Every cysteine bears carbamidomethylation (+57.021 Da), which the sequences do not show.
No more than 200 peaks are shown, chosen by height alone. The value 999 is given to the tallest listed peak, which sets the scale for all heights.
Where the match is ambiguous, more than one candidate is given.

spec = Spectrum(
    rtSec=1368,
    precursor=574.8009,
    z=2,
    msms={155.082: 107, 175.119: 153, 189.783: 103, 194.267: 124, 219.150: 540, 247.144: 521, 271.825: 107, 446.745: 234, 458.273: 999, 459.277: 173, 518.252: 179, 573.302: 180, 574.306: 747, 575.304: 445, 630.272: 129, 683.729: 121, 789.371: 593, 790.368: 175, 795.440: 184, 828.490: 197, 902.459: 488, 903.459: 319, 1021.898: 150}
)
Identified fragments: y1 +R = 175.119, y4 +PSV = 458.273, y7 +TDD = 789.371, y8 +I = 902.459, b2 +VF = 247.144, a2 = 219.150, y4 M+1 = 459.277, y7 M+1 = 790.368, y8 M+1 = 903.459
Call: VFITDDPSVR, highly likely, 90%
Chemical formula: C51H81N13O17 | Calculated monoisotopic mass: 1147.5873 Da | Precursor error: -0.1 ppm | Backbone bonds with an ion: 4 of 9 | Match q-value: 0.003 | Observed mass: 1147.587 Da | Order taken from the database: V1-F2, T4-D6, P7-V9

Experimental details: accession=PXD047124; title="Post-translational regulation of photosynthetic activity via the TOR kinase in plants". Sample origin: Nicotiana benthamiana. The sample: material: leaf; treatment: biotin labelling; extract: streptavidin enrichment of biotinylated proteins. The digestion used trypsin. The instrument in this experiment was Q Exactive; ions were fragmented by HCD.